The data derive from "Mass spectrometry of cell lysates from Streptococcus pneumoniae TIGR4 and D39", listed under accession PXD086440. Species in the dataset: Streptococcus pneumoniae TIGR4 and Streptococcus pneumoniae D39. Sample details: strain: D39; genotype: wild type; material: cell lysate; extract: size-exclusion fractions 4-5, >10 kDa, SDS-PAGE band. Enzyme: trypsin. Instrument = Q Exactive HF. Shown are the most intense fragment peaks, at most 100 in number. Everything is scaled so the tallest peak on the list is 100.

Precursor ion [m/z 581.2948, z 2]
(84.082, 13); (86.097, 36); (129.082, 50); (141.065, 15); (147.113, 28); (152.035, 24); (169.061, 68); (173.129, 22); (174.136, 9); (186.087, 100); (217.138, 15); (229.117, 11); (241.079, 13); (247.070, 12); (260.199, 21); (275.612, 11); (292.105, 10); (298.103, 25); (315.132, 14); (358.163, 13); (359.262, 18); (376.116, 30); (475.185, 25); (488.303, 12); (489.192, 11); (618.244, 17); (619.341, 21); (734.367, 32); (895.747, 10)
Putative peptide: GQEIDMEVIK (99%)
Chemical formula: C49H84N12O18S | Calculated monoisotopic mass: 1160.5747 Da | Precursor error: +0.3 ppm | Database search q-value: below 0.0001 | Organism: Streptococcus pneumoniae | Neutral mass: 1160.575 Da | Residues whose order the peaks leave open: G1-Q2
What each peak is: y1 147.113, y2 260.199, y3 359.262, y4 488.303, y5 619.341, y6 734.367, b2 186.087, b3 315.132, b2-NH3 169.061, b3-NH3 298.103, int(ID) 229.117, int(DME) 376.116, int(DMEV) 475.185, L/I immonium 86.097